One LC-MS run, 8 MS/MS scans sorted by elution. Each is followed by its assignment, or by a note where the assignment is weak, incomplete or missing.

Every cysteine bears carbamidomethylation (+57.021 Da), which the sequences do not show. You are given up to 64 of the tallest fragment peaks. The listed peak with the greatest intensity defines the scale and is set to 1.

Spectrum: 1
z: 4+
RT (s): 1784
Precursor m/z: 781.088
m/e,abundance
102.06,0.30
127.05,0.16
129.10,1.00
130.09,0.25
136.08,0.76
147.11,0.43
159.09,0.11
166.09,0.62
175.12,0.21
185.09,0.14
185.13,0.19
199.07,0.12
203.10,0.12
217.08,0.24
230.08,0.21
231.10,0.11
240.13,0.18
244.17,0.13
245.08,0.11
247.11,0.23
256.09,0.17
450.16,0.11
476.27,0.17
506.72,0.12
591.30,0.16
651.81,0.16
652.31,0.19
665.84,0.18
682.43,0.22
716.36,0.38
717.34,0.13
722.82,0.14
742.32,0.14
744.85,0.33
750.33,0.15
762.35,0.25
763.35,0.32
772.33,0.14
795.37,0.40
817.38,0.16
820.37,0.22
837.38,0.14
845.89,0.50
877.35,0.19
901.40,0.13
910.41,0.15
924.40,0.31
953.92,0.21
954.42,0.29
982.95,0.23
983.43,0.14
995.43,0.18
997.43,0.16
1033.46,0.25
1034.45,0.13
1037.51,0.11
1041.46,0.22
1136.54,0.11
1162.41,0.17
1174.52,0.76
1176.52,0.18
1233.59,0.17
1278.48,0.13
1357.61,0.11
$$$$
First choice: VM[Oxidation]EEKDEYSSSETTGEKPEQNDDDTIK picked at isotope +1 [99%]
Matched intensity: 48%
Backbone bonds with an ion: 14 of 26
Organism: Homo sapiens
Observed mass: 3120.323 Da (M+1 peak)
Order not shown by the fragments: V1-M2, E3-E7, Y8-S9, G15-E16, P18-Q20, N21-D22, D24-I26
Peak labels: E immonium (102.06), y1-H2O (129.10), y1-NH3 (130.09), Y immonium (136.08), y1 (147.11), b2 (247.11), y4 (476.27), y5 (591.30), y11++ (651.81), y11++ isotope (652.31), y13++ (744.85), y14++ (795.37), y7 (820.37), y15-NH3++ (837.38), y15++ (845.89), b7 (877.35), y16-H2O++ (901.40), y16++ (910.41), y17++ (953.92), y17++ isotope (954.42), y18++ (997.43), y10 (1174.52)

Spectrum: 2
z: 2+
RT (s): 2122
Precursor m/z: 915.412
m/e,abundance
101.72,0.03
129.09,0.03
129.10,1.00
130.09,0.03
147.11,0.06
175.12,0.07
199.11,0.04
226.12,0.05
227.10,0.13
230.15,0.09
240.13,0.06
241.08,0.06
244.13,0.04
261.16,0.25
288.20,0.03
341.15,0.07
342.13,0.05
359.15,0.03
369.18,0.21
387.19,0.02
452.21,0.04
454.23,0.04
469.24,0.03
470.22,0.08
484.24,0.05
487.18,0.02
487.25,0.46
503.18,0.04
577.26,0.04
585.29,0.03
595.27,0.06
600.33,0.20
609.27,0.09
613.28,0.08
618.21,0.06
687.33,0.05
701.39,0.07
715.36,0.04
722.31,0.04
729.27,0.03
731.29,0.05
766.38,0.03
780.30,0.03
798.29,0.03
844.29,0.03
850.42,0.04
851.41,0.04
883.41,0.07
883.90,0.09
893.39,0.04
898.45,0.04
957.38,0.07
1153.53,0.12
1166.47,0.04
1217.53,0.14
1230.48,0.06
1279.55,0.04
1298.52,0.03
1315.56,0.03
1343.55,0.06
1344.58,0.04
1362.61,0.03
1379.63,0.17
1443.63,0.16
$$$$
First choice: [Formyl]-ETKPEPM[Oxidation]EEDLPENK [85%]; alternatively ET[Formyl]KPEPM[Oxidation]EEDLPENK [5%]
The fragments leave the site open.
Matched intensity: 79%
Backbone bonds with an ion: 8 of 14
Organism: Homo sapiens
Observed mass: 1828.809 Da
Order not shown by the fragments: E1-K3, P6-E9, P12-E13
Peak labels (first sequence): y1-H2O (129.10), y1-NH3 (130.09), y1 (147.11), internal-PE-CO (199.11), internal-PE (227.10), internal-TK (230.15), b2-H2O (241.08), y2-NH3 (244.13), y2 (261.16), internal-PEN (341.15), b3-H2O (369.18), b3 (387.19), internal-LPEN (454.23), y4-H2O (469.24), y4-NH3 (470.22), b4 (484.24), y4 (487.25), internal-EPM[Oxidation]E (503.18), b5-H2O (595.27), y5 (600.33), y10++ (609.27), b5 (613.28), internal-PM[Oxidation]EED (618.21), y6 (715.36), y12++ (722.31), internal-PEPM[Oxidation]EE (729.27), internal-PM[Oxidation]EEDL (731.29), p-CH4SO++ (883.41), p-CH4SO++ isotope (883.90), y10-CH4SO (1153.53), y10 (1217.53), b10 (1230.48), b11 (1343.55), y12-CH4SO (1379.63), y12 (1443.63)

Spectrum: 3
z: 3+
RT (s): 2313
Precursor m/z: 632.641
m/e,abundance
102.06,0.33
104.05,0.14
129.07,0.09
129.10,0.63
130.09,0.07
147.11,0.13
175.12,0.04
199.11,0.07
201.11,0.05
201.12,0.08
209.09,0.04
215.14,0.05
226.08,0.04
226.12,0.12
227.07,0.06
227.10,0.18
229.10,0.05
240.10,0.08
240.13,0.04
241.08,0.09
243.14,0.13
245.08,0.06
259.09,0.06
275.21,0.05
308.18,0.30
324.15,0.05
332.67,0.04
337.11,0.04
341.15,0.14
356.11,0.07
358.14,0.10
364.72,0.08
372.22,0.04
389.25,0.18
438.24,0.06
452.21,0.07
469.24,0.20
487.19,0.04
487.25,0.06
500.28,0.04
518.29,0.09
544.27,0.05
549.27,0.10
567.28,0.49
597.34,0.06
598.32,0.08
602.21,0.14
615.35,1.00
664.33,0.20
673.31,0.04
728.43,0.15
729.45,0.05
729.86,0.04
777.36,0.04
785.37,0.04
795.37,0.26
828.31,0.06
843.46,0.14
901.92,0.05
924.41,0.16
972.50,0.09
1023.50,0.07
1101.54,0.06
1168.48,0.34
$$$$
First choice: ET[Dehydrated]KPEPMEEDLPENKK [40%]; alternatively E[Dehydrated]TKPEPMEEDLPENKK [30%]; alternatively ETKPE[Dehydrated]PMEEDLPENKK [15%]
The fragments leave the site open.
Organism: Homo sapiens
Observed mass: 1894.901 Da
Peak labels (first sequence): a1 (102.06), M immonium (104.05), y1-H2O (129.10), y1-NH3 (130.09), y1 (147.11), internal-PE-CO (199.11), internal-PM-CO (201.11), internal-PE-H2O (209.09), internal-ED-H2O (227.07), internal-PE (227.10), internal-PM (229.10), internal-EE-H2O (241.08), internal-NK (243.14), internal-ED (245.08), internal-EE (259.09), y2 (275.21), y5++ (308.18), b3-NH3 (324.15), b6++ (332.67), internal-PEN (341.15), internal-EPM (358.14), y6++ (364.72), y3-NH3 (372.22), y3 (389.25), b4 (438.24), internal-PENK (469.24), internal-EPME (487.19), y4-H2O (500.28), y4 (518.29), b5-H2O (549.27), b5 (567.28), y5-H2O (597.34), y5-NH3 (598.32), internal-PMEED (602.21), y5 (615.35), b6 (664.33), y6 (728.43), b7-H2O (777.36), b7 (795.37), y7 (843.46), b8 (924.41), y8 (972.50), y9 (1101.54), b10 (1168.48)

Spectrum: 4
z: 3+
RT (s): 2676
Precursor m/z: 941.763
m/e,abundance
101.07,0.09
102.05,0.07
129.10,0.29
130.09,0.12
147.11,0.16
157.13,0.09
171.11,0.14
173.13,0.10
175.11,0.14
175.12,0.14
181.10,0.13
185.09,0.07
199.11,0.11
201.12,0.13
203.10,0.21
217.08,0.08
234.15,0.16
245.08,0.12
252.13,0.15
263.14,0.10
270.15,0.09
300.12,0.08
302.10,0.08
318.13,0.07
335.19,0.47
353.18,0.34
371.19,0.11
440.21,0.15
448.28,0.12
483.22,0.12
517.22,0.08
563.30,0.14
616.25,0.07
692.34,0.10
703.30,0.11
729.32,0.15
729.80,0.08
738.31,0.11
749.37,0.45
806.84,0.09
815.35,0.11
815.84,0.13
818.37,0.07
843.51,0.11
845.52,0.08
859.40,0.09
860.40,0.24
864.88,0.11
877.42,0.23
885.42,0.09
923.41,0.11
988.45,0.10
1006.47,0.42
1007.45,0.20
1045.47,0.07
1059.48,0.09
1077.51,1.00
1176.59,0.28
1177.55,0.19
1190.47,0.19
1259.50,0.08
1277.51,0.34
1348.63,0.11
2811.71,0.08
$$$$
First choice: TTDEGAKN[Deamidated]NEESPTATVAEQGEDITSK [50%]; alternatively TTDEGAKNN[Deamidated]EESPTATVAEQGEDITSK [40%]
The fragments leave the site open.
Organism: Homo sapiens
Observed mass: 2822.267 Da
Peak labels (first sequence): Q immonium (101.07), E immonium (102.05), y1-H2O (129.10), y1-NH3 (130.09), y1 (147.11), internal-VA (171.11), internal-TV-CO (173.13), a2 (175.11), internal-PT-H2O (181.10), b2-H2O (185.09), internal-PT (199.11), internal-TV (201.12), b2 (203.10), internal-TD (217.08), y2 (234.15), internal-DE (245.08), internal-PTA-H2O (252.13), internal-PTA (270.15), b3-H2O (300.12), internal-DEG (302.10), b3 (318.13), y3 (335.19), internal-PTAT (371.19), y4 (448.28), y5 (563.30), y6 (692.34), b14-NH3++ (729.80), b14++ (738.31), y7 (749.37), b16-H2O++ (815.35), b16-NH3++ (815.84), y8-NH3 (860.40), b17-H2O++ (864.88), y8 (877.42), y9-H2O (988.45), y9 (1006.47), y10 (1077.51), y11 (1176.59), b11 (1190.47), b12-H2O (1259.50), b12 (1277.51)

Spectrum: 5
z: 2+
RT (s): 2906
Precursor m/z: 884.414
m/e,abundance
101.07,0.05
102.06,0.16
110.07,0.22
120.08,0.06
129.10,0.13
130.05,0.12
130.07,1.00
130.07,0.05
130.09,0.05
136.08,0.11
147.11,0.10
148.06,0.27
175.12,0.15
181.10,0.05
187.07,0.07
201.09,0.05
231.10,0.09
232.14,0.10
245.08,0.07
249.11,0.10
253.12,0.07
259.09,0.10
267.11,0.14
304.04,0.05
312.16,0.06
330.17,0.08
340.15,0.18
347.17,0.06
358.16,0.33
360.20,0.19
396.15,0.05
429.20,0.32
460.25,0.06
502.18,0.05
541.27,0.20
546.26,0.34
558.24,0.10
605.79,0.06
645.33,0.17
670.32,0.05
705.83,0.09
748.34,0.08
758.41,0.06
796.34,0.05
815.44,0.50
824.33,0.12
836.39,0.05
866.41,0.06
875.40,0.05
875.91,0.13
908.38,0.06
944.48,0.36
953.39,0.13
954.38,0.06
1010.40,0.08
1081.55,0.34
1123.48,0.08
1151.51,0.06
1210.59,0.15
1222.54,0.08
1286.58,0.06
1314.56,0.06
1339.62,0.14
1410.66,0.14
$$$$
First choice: [Formyl]-ESLAEEHEGLVGEGQR [85%]
Matched intensity: 67%
Backbone bonds with an ion: 12 of 15
Organism: Homo sapiens
Observed mass: 1766.813 Da
Order not shown by the fragments: E1-S2, G12-E13, G14-Q15
Peak labels: Q immonium (101.07), E immonium (102.06), H immonium (110.07), a1 (130.05), y1 (175.12), internal-EG (187.07), internal-AE (201.09), internal-EE-CO (231.10), b2 (245.08), internal-EE (259.09), internal-EH (267.11), a3 (330.17), b3-H2O (340.15), b3 (358.16), y3 (360.20), internal-EEH (396.15), b4 (429.20), y10++ (541.27), y5 (546.26), b5 (558.24), y11++ (605.79), y6 (645.33), y12++ (670.32), y13++ (705.83), y7 (758.41), a7 (796.34), y8 (815.44), b7 (824.33), p-H2O++ (875.40), p-NH3++ (875.91), y9 (944.48), b8 (953.39), b9 (1010.40), y10 (1081.55), b10 (1123.48), y11 (1210.59), b11 (1222.54), y12 (1339.62), y13 (1410.66)

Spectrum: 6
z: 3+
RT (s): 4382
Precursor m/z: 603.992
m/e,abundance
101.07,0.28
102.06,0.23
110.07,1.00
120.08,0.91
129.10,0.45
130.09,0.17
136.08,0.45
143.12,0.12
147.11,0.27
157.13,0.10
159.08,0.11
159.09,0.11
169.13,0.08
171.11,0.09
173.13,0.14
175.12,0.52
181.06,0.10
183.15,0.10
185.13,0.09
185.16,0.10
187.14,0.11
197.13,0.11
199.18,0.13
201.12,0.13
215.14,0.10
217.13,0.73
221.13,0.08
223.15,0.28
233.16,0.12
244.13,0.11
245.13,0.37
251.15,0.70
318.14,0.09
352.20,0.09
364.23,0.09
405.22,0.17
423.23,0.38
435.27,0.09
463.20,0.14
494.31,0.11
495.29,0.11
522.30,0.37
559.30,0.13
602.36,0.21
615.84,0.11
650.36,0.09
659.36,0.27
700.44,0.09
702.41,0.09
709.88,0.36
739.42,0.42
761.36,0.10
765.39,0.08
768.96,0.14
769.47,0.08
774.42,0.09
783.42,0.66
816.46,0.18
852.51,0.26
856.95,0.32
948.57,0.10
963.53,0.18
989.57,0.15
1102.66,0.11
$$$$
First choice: PFFTSLTGGSLEELRR [90%]
Matched intensity: 34%
Backbone bonds with an ion: 7 of 15
Organism: Homo sapiens
Observed mass: 1808.954 Da
Order not shown by the fragments: T7-R15
Peak labels: E immonium (102.06), F immonium (120.08), y1 (175.12), a2 (217.13), b2 (245.13), y10++ (559.30), y11++ (615.84), y12-H2O++ (650.36), y12++ (659.36), y13++ (709.88), y14-H2O++ (774.42), y14++ (783.42), y15++ (856.95)

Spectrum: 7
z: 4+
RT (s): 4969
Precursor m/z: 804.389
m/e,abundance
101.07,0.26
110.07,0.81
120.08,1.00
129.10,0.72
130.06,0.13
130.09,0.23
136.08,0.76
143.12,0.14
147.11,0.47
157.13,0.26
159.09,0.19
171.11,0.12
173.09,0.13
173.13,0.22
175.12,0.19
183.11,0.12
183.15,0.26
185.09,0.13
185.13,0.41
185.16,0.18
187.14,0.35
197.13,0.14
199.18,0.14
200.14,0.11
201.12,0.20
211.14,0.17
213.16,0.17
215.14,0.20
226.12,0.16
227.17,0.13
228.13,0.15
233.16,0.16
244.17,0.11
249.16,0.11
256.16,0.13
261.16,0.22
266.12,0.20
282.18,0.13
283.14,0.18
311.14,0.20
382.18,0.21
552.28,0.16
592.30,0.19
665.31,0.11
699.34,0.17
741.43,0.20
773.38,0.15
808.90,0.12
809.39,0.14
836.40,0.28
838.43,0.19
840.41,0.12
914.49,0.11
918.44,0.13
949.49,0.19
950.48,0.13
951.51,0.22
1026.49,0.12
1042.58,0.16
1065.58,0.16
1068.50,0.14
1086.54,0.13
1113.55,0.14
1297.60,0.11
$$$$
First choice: HQNWVSGLSQHTGLAM[Oxidation]ATESILHFAGYNK picked at isotope +1 [70%]; alternatively HQNWVSGLSQ[Deamidated]HTGLAM[Oxidation]ATESILHFAGYNK [5%]
A deamidated peptide is hard to tell from a heavier isotope of the unmodified one.
Observed mass: 3213.527 Da (M+1 peak)
Peak labels (first sequence): Q immonium (101.07), H immonium (110.07), F immonium (120.08), y1-H2O (129.10), y1-NH3 (130.09), Y immonium (136.08), y1 (147.11), W immonium (159.09), y2 (261.16), b2 (266.12), y5 (552.28), b5 (665.31), y6 (699.34), b14++ (773.38), b15++ (808.90), y7 (836.40), y8 (949.49)

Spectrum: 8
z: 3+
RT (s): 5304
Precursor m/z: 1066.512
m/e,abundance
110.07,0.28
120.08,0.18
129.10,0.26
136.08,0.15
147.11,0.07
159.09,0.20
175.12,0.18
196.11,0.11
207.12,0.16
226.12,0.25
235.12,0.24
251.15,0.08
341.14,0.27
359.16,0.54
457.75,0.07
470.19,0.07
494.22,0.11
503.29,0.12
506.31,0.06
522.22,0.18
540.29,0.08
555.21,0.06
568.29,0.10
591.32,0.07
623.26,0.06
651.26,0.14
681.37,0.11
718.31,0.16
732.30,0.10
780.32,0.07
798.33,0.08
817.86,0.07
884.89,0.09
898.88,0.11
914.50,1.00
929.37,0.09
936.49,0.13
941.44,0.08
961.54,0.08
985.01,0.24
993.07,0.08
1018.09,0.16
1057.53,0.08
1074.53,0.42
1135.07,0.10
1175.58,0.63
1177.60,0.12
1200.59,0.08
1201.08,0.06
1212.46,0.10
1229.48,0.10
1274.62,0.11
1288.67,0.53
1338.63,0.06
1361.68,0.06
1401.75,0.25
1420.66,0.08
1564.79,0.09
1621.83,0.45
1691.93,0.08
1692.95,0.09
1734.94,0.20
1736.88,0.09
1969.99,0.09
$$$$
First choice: [Formyl]-SKDYEFMWNPHLGYILTCPSNLGTGLR [85%]
Matched intensity: 78%
Backbone bonds with an ion: 17 of 26
Organism: Homo sapiens
Observed mass: 3196.514 Da
Order not shown by the fragments: S1-D3, W8-N9, P19-L22, G23-L26
Peak labels: H immonium (110.07), F immonium (120.08), Y immonium (136.08), W immonium (159.09), y1 (175.12), internal-PH-CO (207.12), b2-H2O (226.12), internal-PH (235.12), internal-HL (251.15), b3-H2O (341.14), b3 (359.16), y9++ (457.75), a4 (494.22), y5 (503.29), b4 (522.22), internal-PHLGY (568.29), a5 (623.26), b5 (651.26), internal-PHLGYI (681.37), b11++ (732.30), b6-H2O (780.32), b6 (798.33), b14++ (898.88), y9 (914.50), b7 (929.37), y17++ (936.49), y18++ (985.01), y10-NH3 (1057.53), y10 (1074.53), y20++ (1135.07), y11 (1175.58), y21++ (1200.59), b9-NH3 (1212.46), b9 (1229.48), y12 (1288.67), y23++ (1338.63), y13 (1401.75), y14 (1564.79), y15 (1621.83), y16 (1734.94)

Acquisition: Origin (species): Homo sapiens. Androgen-sensitive VCaP prostate cancer cells were stimulated with the synthetic androgen R1881 and treated with the AR antagonist darolutamide, and profiled by label-free proteomics at two time points. The study compares protein responses with transcript responses to androgen stimulation and AR inhibition. VCaP cells lysed in 5% SDS, trypsin digestion (S-trap), high-pH reverse phase fractionation into 6 fractions, 2 h nanoLC-MS/MS on Q Exactive Plus, label-free quantification with MaxQuant. Experimental condition: strain: VCaP; material: prostate cancer cell line. Digestion was done with trypsin. The peptide ions were fragmented by HCD; the mass spectrometer was Q Exactive Plus.